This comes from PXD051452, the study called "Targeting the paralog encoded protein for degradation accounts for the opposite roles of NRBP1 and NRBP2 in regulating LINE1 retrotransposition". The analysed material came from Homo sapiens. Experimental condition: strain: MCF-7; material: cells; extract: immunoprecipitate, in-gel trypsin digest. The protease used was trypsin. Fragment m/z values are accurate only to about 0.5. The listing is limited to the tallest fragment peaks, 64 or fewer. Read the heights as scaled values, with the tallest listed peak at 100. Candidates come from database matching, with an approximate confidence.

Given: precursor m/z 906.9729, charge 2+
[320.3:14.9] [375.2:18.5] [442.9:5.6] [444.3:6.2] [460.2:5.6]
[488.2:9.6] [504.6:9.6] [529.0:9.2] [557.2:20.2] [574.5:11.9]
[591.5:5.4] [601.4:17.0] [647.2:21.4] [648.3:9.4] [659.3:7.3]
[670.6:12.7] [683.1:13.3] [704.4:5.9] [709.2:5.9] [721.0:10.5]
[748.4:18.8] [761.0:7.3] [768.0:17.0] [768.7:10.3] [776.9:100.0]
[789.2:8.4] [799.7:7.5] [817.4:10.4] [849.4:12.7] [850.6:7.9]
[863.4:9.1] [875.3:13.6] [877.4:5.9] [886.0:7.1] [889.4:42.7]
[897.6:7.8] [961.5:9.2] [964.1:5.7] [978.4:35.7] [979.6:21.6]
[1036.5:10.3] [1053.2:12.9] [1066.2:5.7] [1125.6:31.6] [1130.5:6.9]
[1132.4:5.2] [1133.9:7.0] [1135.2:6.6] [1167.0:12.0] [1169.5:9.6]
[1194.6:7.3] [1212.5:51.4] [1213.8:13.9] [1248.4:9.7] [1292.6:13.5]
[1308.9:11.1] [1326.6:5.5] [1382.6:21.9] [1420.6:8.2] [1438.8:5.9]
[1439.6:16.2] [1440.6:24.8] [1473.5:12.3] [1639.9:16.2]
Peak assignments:
- y3, 375.2
- a5, 460.2
- b5, 488.2
- b6, 601.4
- y5, 647.2
- y5 isotope, 648.3
- y6, 748.4
- y14-H2O^2, 768.0
- y14^2, 776.9
- b8-H2O, 817.4
- y7, 849.4
- y8, 978.4
- y8 isotope, 979.6
- y9, 1125.6
- y10-H2O, 1194.6
- y10, 1212.5
- y12, 1382.6
- b13-H2O, 1420.6
- b13, 1438.8
- y13, 1439.6
Putative peptide: LFIGGLSFETTE(me)ESLR
Reliability: likely, 65%
Other candidates: LFIGGLSFETTEE(me)SLR (long shot, 25%)
The peaks do not settle the modification site.
Protein: Heterogeneous nuclear ribonucleoproteins A2/B1 (HNRNPA2B1, P22626); Protein positions: 23-38